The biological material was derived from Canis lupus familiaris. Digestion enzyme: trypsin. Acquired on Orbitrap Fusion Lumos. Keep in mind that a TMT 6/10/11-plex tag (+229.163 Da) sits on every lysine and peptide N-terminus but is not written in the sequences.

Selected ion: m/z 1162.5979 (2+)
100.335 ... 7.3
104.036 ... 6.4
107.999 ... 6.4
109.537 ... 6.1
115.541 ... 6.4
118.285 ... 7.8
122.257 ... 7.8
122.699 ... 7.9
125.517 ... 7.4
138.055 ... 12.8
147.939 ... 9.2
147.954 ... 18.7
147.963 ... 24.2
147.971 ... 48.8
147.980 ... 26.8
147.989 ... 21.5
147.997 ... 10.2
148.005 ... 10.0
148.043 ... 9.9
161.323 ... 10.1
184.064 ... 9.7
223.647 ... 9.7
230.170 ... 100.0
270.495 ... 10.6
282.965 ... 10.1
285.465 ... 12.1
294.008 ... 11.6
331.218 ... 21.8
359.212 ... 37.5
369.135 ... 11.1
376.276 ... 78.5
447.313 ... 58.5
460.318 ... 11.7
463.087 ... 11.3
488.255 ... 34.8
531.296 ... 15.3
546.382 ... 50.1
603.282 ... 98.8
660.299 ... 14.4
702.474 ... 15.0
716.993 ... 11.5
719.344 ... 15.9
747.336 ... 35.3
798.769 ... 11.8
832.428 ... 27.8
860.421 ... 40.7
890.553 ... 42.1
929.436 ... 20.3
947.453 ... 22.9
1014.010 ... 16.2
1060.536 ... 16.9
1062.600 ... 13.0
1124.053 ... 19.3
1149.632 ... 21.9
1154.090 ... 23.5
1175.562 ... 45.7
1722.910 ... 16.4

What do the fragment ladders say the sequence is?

Precursor m/z = 1162.5979, charge = 2+, neutral mass = 2323.181 Da.

Start at 19.018 (water plus a proton) and follow the y series from the C-terminus:
y1 376.276: +357.258 = K(+229.16)
y2 447.313: +71.037 = A
y3 546.382: +99.069 = V
y? 702.474: +156.092 = a gap that fits R, or G + V (order open)
y? 890.553: +188.079 = a gap that fits G + M, or S + T (order open)
y? 1062.600: +172.047 = a gap that fits D + G (order open)
y? 1149.632: +87.032 = S
From the last y ion up to MH+: 1174.56 = an unassigned stretch

b ions in order from the N-terminus, measured from a proton (1.007):
b1 359.212: +358.205 = E with the terminal +229.16
b2 488.255: +129.043 = E
b3 603.282: +115.027 = D
b4 660.299: +57.017 = G
b5 747.336: +87.037 = S
b6 860.421: +113.085 = L/I
b7 947.453: +87.032 = S
b8 1060.536: +113.083 = L/I
b9 1175.562: +115.026 = D

Partial sequence: EEDGSLSLDS[gap 172.047][gap 188.079][gap 156.092]VAK. Leu and Ile weigh the same, so both are written L.

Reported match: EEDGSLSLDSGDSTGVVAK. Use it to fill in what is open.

GD accounts for the 172.047 gap (calc. 172.048).
ST accounts for the 188.079 gap (calc. 188.080).
GV accounts for the 156.092 gap (calc. 156.090).
The whole peptide comes to 2323.180 Da, against 2323.181 measured.

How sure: confident, 99%
Identified fragments: {"230.170": "whole tag", "331.218": "a(1)", "359.212": "b(1)", "376.276": "y(1)", "447.313": "y(2)", "488.255": "b(2)", "546.382": "y(3)", "603.282": "b(3)", "660.299": "b(4)", "702.474": "y(5)", "719.344": "a(5)", "747.336": "b(5)", "832.428": "a(6)", "860.421": "b(6)", "890.553": "y(7)", "929.436": "b(7)-18", "947.453": "b(7)", "1060.536": "b(8)", "1062.600": "y(9)", "1149.632": "y(10)", "1154.090": "p-17^2+", "1175.562": "b(9)"}